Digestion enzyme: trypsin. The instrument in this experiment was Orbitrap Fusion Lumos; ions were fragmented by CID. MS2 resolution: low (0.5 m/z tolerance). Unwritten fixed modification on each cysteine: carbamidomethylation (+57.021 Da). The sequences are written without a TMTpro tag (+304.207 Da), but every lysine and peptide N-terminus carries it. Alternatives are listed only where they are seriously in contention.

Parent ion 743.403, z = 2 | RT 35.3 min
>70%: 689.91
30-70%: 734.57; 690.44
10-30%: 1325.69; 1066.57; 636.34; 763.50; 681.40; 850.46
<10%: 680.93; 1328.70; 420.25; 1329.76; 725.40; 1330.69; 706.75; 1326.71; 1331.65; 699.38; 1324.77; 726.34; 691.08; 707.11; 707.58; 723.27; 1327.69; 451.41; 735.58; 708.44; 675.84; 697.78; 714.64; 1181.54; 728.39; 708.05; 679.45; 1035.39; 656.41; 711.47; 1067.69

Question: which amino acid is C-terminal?
K = lysine.

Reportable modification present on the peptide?
The answer is no.

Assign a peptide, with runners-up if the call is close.
DSESPSQK (prob. 95%)

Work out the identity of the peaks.
420.25: b1
451.41: y1
636.34: b3
723.27: b4
734.57: prec-H2O(2+)
763.50: y4
850.46: y5
1035.39: b7
1066.57: y7
1067.69: y7+i

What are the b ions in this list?
b1, b3, b4 and b7.

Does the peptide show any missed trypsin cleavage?
No site was missed.

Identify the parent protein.
Treacle protein (TCOF1, Q13428), residues 1468 to 1475.